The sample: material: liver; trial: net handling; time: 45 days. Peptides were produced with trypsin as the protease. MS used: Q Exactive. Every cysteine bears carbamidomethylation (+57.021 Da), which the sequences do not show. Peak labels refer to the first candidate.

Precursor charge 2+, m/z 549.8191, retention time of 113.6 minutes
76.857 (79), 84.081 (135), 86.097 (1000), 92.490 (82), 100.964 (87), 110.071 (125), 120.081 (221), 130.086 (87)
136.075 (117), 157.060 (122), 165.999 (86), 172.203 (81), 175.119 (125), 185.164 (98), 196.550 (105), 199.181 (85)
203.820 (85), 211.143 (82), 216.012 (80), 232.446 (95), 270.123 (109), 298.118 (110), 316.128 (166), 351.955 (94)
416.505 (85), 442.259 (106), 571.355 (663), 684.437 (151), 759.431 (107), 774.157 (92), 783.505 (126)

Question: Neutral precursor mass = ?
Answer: Computed: 1097.624 Da. Method: (m/z − 1.00728) × 2.

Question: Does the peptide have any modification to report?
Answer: None.

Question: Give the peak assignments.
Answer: y(1) +R (175.119), y(5) (571.355), y(6) +I (684.437), y(7) +V (783.505), b(2) +EW (316.128), b(2)-H2O (298.118), int(IP) (211.143), immonium L/I (86.097)

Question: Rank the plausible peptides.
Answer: EWVIPVISR - high, 99%

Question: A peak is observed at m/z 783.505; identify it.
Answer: m/z 783.505 corresponds to y(7), i.e. the last 7 residues (VIPVISR), charge 1+.

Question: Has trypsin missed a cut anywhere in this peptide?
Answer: Missed sites: 0.

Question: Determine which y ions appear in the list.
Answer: y1, y5, y6 and y7.